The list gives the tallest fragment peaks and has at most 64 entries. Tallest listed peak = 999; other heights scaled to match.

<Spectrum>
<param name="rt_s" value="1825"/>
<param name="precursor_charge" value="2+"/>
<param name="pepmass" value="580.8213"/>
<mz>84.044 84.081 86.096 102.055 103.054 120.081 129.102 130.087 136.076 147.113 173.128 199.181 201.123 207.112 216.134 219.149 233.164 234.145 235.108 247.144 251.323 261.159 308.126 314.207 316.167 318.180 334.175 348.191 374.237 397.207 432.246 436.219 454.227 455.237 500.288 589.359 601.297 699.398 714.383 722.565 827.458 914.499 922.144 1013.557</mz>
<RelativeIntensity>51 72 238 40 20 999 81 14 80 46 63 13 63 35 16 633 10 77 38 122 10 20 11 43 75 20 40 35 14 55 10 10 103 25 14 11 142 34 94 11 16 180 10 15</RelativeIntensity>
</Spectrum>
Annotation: [(84.08, "imm. K-NH3"), (86.10, "imm. L/I"), (120.08, "imm. F"), (129.10, "y1-H2O+"), (130.09, "y1-NH3+"), (136.08, "imm. Y"), (147.11, "y1+"), (173.13, "internal SL-CO"), (201.12, "internal SL"), (216.13, "y2-H2O+"), (219.15, "a2+"), (233.16, "internal LF-CO"), (234.15, "y2+"), (247.14, "b2+"), (261.16, "internal LF"), (308.13, "internal GYS"), (314.21, "internal SLL"), (316.17, "b3-H2O+"), (318.18, "internal LFG"), (334.18, "b3+"), (397.21, "y3+"), (436.22, "y4-H2O+"), (454.23, "y4+"), (601.30, "y5+"), (714.38, "y6+"), (827.46, "y7+"), (914.50, "y8+"), (1013.56, "y9+")]
Call: FVSLLFGYSK (prob. 99%)
Mods: none
Formula: C58H85N11O14
Calculated mass: 1159.6277 Da
Precursor error: +0.3 ppm
Share of listed intensity explained: 90%
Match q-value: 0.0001
Neutral mass: 1159.628 Da

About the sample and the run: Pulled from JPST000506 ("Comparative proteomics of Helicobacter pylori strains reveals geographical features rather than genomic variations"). Sample conditions: organism: Helicobacter pylori. The proteins had been digested by trypsin.